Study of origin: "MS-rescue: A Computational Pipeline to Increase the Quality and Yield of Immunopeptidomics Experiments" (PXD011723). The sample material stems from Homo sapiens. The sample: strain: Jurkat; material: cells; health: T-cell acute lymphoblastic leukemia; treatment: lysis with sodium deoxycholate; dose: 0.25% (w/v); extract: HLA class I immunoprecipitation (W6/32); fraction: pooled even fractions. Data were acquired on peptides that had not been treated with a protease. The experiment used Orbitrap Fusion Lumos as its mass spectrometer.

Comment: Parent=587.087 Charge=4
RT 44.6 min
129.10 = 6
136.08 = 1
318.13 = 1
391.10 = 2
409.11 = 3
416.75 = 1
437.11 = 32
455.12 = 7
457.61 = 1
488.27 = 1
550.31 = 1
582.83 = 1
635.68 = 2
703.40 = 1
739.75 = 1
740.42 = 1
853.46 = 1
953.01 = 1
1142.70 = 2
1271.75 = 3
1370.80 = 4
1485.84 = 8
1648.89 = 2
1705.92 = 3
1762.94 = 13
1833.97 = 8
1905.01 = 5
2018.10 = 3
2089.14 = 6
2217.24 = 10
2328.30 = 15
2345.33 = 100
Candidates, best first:
- KKALAAGGYDVEKNNSRIKLGL 99%
Mods: none; Cleavages seen: 12 of 21; Source protein: Histone H1.5 (H1-5, P16401); Protein positions: 66-87; Measured neutral mass: 2344.319 Da
Fragment ions:
129.10 = 6 <b2++>
136.08 = 1 <immonium Y>
318.13 = 1 <unknown>
391.10 = 2 <unknown>
409.11 = 3 <unknown>
416.75 = 1 <unknown>
437.11 = 32 <unknown>
455.12 = 7 <unknown>
457.61 = 1 <y12+++>
488.27 = 1 <b10++>
550.31 = 1 <y14+++>
582.83 = 1 <precursor-NH3++++>
635.68 = 2 <y18+++>
703.40 = 1 <unknown>
739.75 = 1 <y21+++>
740.42 = 1 <unknown>
853.46 = 1 <y15++>
953.01 = 1 <y18++>
1142.70 = 2 <y10+>
1271.75 = 3 <y11+>
1370.80 = 4 <y12+>
1485.84 = 8 <y13+>
1648.89 = 2 <y14+>
1705.92 = 3 <y15+>
1762.94 = 13 <y16+>
1833.97 = 8 <y17+>
1905.01 = 5 <y18+>
2018.10 = 3 <y19+>
2089.14 = 6 <y20+>
2217.24 = 10 <y21+>
2328.30 = 15 <unknown>
2345.33 = 100 <precursor+>